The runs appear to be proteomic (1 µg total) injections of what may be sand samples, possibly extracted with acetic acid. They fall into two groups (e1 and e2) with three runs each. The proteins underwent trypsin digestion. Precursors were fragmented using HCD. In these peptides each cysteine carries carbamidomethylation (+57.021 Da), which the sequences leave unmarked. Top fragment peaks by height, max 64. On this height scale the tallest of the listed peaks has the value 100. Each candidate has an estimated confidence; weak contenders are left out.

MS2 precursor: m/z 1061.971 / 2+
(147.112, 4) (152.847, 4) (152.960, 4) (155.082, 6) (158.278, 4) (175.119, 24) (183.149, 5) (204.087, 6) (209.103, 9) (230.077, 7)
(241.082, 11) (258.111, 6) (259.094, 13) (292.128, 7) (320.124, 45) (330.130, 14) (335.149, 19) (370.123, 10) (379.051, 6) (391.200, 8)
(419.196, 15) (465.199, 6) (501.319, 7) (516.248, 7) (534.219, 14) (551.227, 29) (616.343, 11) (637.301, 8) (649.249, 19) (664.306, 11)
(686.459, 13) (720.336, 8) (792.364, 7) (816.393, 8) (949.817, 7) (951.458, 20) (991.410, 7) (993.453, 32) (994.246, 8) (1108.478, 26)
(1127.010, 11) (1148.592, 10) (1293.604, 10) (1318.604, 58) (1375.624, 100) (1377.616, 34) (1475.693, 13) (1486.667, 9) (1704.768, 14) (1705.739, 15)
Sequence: DGFVDDVGPIDNSQISECR, 99%
Modifications: only the fixed ones; Elemental formula: C87H135N25O35S; Theoretical neutral mass: 2121.9273 Da; Measured neutral mass: 2121.927 Da; Stretches of unproven order: D1-F3, P9-I10, N12-S13, S16-E17
Peak assignments:
155.082  int. GP
175.119  y1
230.077  int. DN
292.128  a3
320.124  b3
330.130  int. VDD
335.149  y2
391.200  a4
419.196  b4
534.219  b5
551.227  y4
649.249  b6
664.306  y5
792.364  y6
993.453  y8
1108.478  y9
1318.604  y11
1375.624  y12
1704.768  y15